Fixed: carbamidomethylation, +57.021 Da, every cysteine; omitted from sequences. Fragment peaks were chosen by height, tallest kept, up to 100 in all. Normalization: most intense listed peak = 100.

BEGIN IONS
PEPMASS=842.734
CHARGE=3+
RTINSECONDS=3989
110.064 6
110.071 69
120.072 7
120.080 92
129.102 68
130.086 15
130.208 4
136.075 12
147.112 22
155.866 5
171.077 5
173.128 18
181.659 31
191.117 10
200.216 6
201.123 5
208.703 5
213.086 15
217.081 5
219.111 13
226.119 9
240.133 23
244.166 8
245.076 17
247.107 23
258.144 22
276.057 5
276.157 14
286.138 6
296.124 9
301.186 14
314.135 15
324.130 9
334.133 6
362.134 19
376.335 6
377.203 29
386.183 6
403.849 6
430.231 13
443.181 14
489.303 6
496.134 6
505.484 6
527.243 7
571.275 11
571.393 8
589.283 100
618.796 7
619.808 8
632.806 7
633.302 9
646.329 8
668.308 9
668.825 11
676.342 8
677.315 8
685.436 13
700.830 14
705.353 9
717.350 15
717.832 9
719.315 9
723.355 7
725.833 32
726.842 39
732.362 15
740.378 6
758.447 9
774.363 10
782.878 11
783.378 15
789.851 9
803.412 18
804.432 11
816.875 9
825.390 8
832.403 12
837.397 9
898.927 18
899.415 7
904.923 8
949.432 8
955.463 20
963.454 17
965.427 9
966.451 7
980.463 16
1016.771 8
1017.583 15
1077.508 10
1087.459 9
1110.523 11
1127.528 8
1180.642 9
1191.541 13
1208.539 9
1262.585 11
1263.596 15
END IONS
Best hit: [Formyl]-AFDEKLFTFHADICTLPDTEK
Confidence: 85%
Formula: C114H168N26O37S | Calculated mass: 2525.1784 Da | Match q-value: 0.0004 | Source protein: Albumin (ALB, P02769) | Taxon: Bos taurus | Precursor neutral mass: 2525.180 Da | Residues whose order the peaks leave open: A1-F2, E4-L6, F7-T8, T15-L16, P17-D18
Peak identities: {"Imm-H": 110.071, "Imm-F": 120.080, "y(1)-H2O": 129.102, "y(1)-NH3": 130.086, "y(1)": 147.112, "int PD": 213.086, "int DT": 217.081, "a(2)": 219.111, "int DE": 245.076, "b(2)": 247.107, "y(2)-H2O": 258.144, "y(2)": 276.157, "y(5)-H2O²⁺": 286.138, "int PDT-H2O": 296.124, "int PDT": 314.135, "int HAD": 324.130, "b(3)": 362.134, "y(3)": 377.203, "int TFH": 386.183, "y(5)-H2O": 571.275, "y(5)": 589.283, "b(10)²⁺": 632.806, "b(10)²⁺ 13C": 633.302, "b(12)²⁺": 725.833, "b(6)": 732.362, "y(7)": 803.412, "y(8)": 963.454, "b(8)": 980.463, "b(9)-NH3": 1110.523, "b(9)": 1127.528, "y(10)": 1191.541, "y(11)": 1262.585, "parent²⁺": 1263.596}

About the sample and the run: Organism(s): Mus musculus. The protease used was trypsin. Instrument and fragmentation method: Orbitrap Eclipse, HCD.